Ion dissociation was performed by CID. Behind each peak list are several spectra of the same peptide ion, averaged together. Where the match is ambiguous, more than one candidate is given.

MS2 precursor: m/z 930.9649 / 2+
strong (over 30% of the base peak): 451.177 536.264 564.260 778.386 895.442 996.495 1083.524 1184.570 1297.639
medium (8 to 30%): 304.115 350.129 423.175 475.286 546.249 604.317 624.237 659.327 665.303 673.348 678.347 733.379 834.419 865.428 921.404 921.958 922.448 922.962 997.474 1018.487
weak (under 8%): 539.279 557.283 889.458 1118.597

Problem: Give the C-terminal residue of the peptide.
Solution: Lysine [K].

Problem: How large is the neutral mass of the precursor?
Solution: The expression (m/z − 1.00728) × 2 evaluates to 1859.915 Da.

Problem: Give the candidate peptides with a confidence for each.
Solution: TSDFIITSTYQEIAGSK [high]

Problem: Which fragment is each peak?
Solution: 475.286 y5; 604.317 y6; 895.442 y8; 996.495 y9; 1083.524 y10; 1184.570 y11; 1297.639 y12; 304.115 b3; 451.177 b4; 564.260 b5; 778.386 b7; 865.428 b8; 546.249 b5-H2O; 659.327 b6-H2O; 536.264 a5; 921.958 precursor-H2O 2+; 922.448 precursor-NH3 2+; 350.129 SDF internal; 922.962 precursor-NH3 2+ iso1

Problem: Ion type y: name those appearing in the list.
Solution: y5, y6, y8, y9, y10, y11 and y12.

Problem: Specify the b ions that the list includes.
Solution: b3, b4, b5, b7 and b8.